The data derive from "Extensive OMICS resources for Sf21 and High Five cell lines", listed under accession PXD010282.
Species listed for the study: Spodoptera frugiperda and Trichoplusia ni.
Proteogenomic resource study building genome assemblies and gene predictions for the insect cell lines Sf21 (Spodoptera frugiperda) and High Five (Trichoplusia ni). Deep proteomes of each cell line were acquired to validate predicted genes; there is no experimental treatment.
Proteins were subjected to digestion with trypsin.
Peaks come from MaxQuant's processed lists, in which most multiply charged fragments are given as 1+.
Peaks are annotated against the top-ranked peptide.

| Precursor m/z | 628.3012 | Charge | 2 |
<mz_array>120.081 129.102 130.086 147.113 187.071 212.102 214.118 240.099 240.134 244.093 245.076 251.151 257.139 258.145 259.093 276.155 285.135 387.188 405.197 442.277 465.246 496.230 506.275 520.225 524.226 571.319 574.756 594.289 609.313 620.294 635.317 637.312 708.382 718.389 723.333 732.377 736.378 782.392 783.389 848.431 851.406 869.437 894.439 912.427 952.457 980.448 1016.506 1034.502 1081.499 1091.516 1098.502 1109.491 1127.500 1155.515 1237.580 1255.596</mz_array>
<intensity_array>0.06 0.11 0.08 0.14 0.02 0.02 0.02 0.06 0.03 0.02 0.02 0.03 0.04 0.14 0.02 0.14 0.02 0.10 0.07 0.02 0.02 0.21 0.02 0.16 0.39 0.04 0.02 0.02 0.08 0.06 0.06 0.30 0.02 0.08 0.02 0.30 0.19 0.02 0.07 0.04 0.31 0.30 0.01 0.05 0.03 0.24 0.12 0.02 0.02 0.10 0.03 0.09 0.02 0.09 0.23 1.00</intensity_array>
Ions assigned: 1255.596 = precursor | 524.226 = b4 | 851.406 = b7 | 637.312 = b5 | 732.377 = y6 | 869.437 = y7 | 980.448 = b8 | 496.230 = a4 | 736.378 = b6 | 520.225 = y4 | 258.145 = y2-18 | 147.113 = y1 | 276.155 = y2 | 1016.506 = y8 | 129.102 = y1-18 | 387.188 = y3-18 | 1109.491 = b9 | 609.313 = a5 | 130.086 = y1-17 | 405.197 = y3 | 240.099 = b2 | 120.081 = imm. F | 257.139 = internal-FH-28 | 251.151 = internal-HL | 952.457 = a8 | 1081.499 = a9 | 285.135 = internal-FH | 708.382 = a6 | 465.246 = internal-HLVD | 245.076 = internal-DE | 212.102 = a2 | 259.093 = internal-EE
Leading candidate: [Gln->pyro-Glu]-QQFHLVDEEK (high)
Formula: C56H82N14O19
Error: -0.2 ppm
Matched intensity: 81%
Cleavages seen: 8 of 9
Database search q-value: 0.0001
Precursor neutral mass: 1254.588 Da